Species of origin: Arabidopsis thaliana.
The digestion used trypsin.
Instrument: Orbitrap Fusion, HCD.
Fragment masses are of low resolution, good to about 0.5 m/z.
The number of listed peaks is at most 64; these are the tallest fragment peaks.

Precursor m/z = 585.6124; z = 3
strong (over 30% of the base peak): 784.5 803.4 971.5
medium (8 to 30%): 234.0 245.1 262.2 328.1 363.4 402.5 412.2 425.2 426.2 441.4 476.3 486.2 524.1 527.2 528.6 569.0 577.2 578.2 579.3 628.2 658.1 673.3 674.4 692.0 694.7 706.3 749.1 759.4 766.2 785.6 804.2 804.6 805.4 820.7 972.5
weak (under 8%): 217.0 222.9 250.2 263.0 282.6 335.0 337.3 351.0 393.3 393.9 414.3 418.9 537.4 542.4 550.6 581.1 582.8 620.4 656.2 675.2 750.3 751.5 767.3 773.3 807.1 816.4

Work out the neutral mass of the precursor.
1753.815 Da, which is the difference m/z − 1.00728 multiplied by 3.

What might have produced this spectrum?
1. FNYSSGQPAPETITDK, probability 99%

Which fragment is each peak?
[(234.0, "a2"), (245.1, "y2-17 or b2-17"), (262.2, "y2 or b2"), (363.4, "y3"), (402.5, "y7^2"), (425.2, "b3"), (441.4, "b8^2"), (476.3, "y4"), (486.2, "y9^2"), (550.6, "y10^2"), (577.2, "y5"), (628.2, "a6"), (656.2, "b6"), (706.3, "y6"), (766.2, "b7-18"), (784.5, "b7"), (785.6, "b7 13C"), (803.4, "y7"), (971.5, "y9"), (972.5, "y9 13C")]

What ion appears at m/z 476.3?
The signal at m/z 476.3 corresponds to y4, namely the last 4 residues (ITDK), charge 1+.

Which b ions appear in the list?
b3, b6, b7 and b8.